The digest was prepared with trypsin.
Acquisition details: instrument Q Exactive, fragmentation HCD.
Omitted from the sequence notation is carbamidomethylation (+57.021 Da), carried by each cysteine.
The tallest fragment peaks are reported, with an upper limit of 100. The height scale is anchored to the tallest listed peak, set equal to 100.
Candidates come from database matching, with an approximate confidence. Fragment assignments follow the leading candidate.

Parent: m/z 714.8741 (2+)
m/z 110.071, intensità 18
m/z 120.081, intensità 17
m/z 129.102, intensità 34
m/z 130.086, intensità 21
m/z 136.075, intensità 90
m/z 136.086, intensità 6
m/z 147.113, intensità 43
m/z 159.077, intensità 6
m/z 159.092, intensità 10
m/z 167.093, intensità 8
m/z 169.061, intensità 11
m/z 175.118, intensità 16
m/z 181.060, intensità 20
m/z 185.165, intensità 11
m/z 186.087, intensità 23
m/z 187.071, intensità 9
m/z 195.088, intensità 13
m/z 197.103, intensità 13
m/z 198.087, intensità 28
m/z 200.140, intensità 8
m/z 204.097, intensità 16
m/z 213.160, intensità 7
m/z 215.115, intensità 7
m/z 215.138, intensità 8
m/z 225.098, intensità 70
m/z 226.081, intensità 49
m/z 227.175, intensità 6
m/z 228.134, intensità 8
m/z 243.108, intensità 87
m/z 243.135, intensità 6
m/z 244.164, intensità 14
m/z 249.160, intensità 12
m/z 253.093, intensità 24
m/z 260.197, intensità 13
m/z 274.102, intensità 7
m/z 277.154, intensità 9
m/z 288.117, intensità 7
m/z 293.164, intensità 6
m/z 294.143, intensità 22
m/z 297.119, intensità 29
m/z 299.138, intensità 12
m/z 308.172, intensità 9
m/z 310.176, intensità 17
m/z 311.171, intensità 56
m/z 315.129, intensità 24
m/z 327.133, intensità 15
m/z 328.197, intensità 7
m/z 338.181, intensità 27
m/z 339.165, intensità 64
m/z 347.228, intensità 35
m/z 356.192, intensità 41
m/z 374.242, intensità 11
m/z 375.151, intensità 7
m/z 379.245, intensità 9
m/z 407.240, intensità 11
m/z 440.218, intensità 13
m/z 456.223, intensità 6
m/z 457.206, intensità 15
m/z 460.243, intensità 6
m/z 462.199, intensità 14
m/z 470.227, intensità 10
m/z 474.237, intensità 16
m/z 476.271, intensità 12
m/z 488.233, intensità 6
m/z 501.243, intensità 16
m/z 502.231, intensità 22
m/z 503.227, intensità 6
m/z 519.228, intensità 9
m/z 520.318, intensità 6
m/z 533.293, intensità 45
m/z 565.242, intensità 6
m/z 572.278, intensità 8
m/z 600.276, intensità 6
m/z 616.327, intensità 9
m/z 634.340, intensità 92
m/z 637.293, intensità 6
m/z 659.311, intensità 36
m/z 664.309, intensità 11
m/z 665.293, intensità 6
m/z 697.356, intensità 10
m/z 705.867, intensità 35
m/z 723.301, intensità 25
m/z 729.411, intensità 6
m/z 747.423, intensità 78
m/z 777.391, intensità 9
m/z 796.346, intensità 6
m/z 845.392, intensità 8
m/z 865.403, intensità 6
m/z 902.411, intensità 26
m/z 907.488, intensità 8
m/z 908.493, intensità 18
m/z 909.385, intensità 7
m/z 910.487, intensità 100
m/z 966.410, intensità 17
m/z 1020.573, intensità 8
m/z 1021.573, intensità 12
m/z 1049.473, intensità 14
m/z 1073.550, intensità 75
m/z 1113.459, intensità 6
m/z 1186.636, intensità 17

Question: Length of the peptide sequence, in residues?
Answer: 12 residues.

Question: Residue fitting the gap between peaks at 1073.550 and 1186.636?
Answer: Observed difference: 113.086. Matching residue: leucine or isoleucine (L/I). Residue mass: 113.084.

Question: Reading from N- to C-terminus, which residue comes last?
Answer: K, that is, lysine.

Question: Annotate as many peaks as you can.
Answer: y1 = 147.113, y2 = 260.197, y3 = 347.228, y4 = 476.271, y5 = 533.293, y6 = 634.340, y7 = 747.423, y8 = 910.487, y9 = 1073.550, y10 = 1186.636, b2 = 243.108, b3 = 356.192, y1-18 = 129.102, y1-17 = 130.086, y6-18 = 616.327, y7-18 = 729.411, b2-18 = 225.098, b2-17 = 226.081, b3-18 = 338.181, b3-17 = 339.165, b4-18 = 501.243, b4-17 = 502.231, b5-18 = 664.309, b5-17 = 665.293, b6-18 = 777.391, a2 = 215.115, a3 = 328.197, precursor-18(2+) = 705.867, int(TG) = 159.077, int(GE-18) = 169.061, int(GE) = 187.071, int(NI-28) = 200.140, int(IT) = 215.138, int(NI) = 228.134, int(IY-28) = 249.160, int(GES) = 274.102, int(IY) = 277.154, int(TGE) = 288.117, int(YY-28) = 299.138, int(YY) = 327.133, int(TGES) = 375.151, int(IYY) = 440.218, Y immonium = 136.075

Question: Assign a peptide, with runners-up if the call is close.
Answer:
1. QNIYYITGESLK, confident, 99%

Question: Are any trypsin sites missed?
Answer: No, none.